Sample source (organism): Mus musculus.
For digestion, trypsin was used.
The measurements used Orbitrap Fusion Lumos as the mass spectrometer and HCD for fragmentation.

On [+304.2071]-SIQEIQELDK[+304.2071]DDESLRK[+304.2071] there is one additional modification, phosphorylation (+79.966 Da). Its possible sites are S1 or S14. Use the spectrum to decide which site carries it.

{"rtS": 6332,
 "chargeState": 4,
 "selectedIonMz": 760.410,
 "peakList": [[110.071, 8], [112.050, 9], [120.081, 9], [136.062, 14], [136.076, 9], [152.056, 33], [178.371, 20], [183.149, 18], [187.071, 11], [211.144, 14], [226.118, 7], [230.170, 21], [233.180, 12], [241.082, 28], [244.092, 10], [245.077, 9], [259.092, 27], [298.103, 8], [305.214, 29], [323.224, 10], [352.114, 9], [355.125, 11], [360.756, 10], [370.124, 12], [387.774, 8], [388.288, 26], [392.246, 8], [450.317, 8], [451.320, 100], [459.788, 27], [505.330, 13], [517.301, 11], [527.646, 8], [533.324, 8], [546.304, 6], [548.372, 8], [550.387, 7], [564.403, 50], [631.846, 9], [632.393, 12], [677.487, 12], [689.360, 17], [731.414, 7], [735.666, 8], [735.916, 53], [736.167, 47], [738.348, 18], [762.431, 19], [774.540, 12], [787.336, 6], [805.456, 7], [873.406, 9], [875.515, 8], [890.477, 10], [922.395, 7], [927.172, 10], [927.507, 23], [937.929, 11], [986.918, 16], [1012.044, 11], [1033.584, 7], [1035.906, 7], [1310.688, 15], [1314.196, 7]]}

Localized to S14: [+304.2071]-SIQEIQELDK[+304.2071]DDES[+79.9663]LRK[+304.2071]. When tested against b2 at 505.330, b4 at 762.431 and b12 2+ at 1012.044, the placement at S14 holds and the placement at S1 does not.

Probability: 0.98
Matched peaks: 451.320 is y1; 735.916 is precursor-H3PO4 4+; 736.167 is precursor-H3PO4 4+ isotope; 305.214 is cleaved tag; 459.788 is y5-H3PO4 2+; 762.431 is b4; 505.330 is b2; 517.301 is y6-H3PO4 2+; 1012.044 is b12 2+; 360.756 is y3 2+; 392.246 is b1; 875.515 is b5